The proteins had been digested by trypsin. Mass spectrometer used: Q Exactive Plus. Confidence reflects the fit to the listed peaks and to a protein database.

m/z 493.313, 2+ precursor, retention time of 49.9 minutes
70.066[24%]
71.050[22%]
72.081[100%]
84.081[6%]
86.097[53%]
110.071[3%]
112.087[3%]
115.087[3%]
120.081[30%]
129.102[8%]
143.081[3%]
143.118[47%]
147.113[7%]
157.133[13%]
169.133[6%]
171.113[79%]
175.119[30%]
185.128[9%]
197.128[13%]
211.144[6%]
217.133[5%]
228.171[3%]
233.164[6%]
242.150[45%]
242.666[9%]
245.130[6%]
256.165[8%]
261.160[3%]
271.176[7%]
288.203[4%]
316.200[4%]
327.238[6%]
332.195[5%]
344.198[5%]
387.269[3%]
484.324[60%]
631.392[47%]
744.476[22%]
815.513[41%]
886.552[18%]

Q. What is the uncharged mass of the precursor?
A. Using (m/z − 1.00728) × 2, the mass is 984.611 Da.

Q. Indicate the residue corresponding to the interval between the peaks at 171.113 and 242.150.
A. Observed difference: 71.037. Matching residue: alanine (A). Residue mass: 71.037.

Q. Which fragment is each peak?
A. 70.066 = immonium P | 72.081 = immonium V | 86.097 = immonium L/I | 112.087 = immonium R-NH3 | 115.087 = int(AA-CO) | 120.081 = immonium F | 143.081 = int(AA) | 143.118 = a2 | 157.133 = int(AL-CO) | 169.133 = int(PV-CO) | 171.113 = b2 | 175.119 = y1 | 185.128 = int(AL) | 197.128 = int(PV) | 217.133 = int(FP-CO) | 233.164 = int(LF-CO) | 242.150 = b3 | 242.666 = y4++ | 245.130 = int(FP) | 256.165 = int(AAL) | 261.160 = int(LF) | 271.176 = y2-NH3 | 288.203 = y2 | 316.200 = y5++ | 332.195 = int(ALF) | 344.198 = int(FPV) | 387.269 = y3 | 484.324 = y4 | 631.392 = y5 | 744.476 = y6 | 815.513 = y7 | 886.552 = y8

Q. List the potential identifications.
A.
#1 VAALFPVLR 99%

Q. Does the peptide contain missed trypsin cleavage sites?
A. It has none.

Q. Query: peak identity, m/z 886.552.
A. mz=886.552; ion=y8; description=the last 8 residues (AALFPVLR), charge 1+